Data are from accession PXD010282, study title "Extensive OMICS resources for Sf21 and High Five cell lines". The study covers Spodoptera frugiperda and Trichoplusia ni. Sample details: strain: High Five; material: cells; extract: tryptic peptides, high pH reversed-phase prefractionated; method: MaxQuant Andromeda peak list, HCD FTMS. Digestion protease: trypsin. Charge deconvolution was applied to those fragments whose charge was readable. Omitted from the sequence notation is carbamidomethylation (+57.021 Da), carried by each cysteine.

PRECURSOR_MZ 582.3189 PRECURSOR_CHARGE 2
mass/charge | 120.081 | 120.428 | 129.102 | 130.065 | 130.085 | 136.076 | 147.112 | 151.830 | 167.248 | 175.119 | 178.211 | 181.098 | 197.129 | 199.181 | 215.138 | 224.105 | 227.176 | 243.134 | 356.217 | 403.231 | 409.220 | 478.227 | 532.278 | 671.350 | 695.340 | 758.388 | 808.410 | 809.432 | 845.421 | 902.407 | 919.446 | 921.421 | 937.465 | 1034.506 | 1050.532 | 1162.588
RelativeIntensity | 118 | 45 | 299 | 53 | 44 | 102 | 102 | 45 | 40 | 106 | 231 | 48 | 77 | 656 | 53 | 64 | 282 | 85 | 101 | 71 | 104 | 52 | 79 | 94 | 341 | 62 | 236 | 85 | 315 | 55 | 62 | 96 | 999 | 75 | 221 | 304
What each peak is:
* 147.11 = y1
* 403.23 = y4
* 532.28 = y5
* 695.34 = y6
* 808.41 = y7
* 937.47 = y8
* 1050.53 = y9
* 227.18 = b2
* 356.22 = b3
* 129.10 = y1-H2O
* 130.09 = y1-NH3
* 919.45 = y8-H2O
* 199.18 = a2
* 215.14 = LE-CO internal
* 243.13 = LE internal
* 136.08 = immonium Y
Ranking:
1) LLELYEQGAK (almost certain, 99%)
Modifications: none
Chemical formula: C53H86N12O17
Calculated monoisotopic mass: 1162.6234 Da
Precursor error: -0.1 ppm
Cleavages seen: 7 of 9
Protein match: Torsin-1A (LOC113492519, A0A7E5VBX3)
Location: 229-238